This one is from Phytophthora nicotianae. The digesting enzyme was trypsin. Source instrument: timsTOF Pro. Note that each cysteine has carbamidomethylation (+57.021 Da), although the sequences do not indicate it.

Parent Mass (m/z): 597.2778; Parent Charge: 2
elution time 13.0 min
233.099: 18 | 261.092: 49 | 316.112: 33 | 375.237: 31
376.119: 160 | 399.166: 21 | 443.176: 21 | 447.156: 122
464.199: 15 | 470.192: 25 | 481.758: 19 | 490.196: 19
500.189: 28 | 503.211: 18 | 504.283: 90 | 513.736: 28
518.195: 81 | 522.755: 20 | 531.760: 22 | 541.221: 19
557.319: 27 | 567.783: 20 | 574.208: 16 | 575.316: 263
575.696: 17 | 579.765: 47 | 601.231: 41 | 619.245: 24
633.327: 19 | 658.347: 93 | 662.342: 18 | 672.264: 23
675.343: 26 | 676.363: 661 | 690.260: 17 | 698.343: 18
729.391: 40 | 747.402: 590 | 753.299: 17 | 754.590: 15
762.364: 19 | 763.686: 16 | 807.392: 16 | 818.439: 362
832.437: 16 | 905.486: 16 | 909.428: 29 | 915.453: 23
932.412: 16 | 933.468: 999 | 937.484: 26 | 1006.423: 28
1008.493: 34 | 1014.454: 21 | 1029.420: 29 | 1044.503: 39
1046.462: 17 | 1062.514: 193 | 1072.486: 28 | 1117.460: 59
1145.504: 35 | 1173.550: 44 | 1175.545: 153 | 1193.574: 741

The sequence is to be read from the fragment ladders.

From precursor m/z 597.2778 and charge 2+, the neutral mass comes to 1192.541 Da.

We read the y series from the C-terminus, starting from water plus a proton (19.018):
y? 375.237: +356.219 = unidentified residues
y? 504.283: +129.046 = E
y? 575.316: +71.033 = A
y? 676.363: +101.047 = T
y? 747.402: +71.039 = A
y? 818.439: +71.037 = A
y? 933.468: +115.029 = D
y? 1062.514: +129.046 = E
Delta mass, final y ion to intact peptide (MH+): 131.03 = M

b-ion series, N-terminus onward, starting at 1.007 (a proton):
b2 261.092: +260.085 = a gap that fits E + M (order open)
b3 376.119: +115.027 = D
b4 447.156: +71.037 = A
b5 518.195: +71.039 = A
b6 619.245: +101.050 = T
b? 932.412: +313.167 = unidentified residues
Beyond the last b ion, up to the whole peptide (MH+, less water): 243.13 = a gap that fits D + K, or R + S (order open)

Joining the ladders at b 932.412 and y 375.237: 113.09 = L/I

So far the sequence reads MEDAATAEL<243.13>, with masses in place of the unread parts. Any L could be I.

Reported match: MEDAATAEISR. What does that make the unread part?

243.13 Da is SR, whose residues add up to 243.133.
Total: 1192.539 Da calculated, 1192.541 Da from the precursor.

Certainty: very strong, 99%
Interpreted peaks: 375.24 = y3 +ISR, 504.28 = y4 +E, 575.32 = y5 +A, 676.36 = y6 +T, 747.40 = y7 +A, 818.44 = y8 +A, 933.47 = y9 +D, 1062.51 = y10 +E, 531.76 = y10++, 261.09 = b2 +ME, 376.12 = b3 +D, 447.16 = b4 +A, 518.20 = b5 +A, 619.25 = b6 +T, 932.41 = b9 +AEI, 658.35 = y6-H2O, 729.39 = y7-H2O, 915.45 = y9-H2O, 1044.50 = y10-H2O, 522.76 = y10-H2O++, 500.19 = b5-H2O, 601.23 = b6-H2O, 672.26 = b7-H2O, 233.10 = a2, 490.20 = a5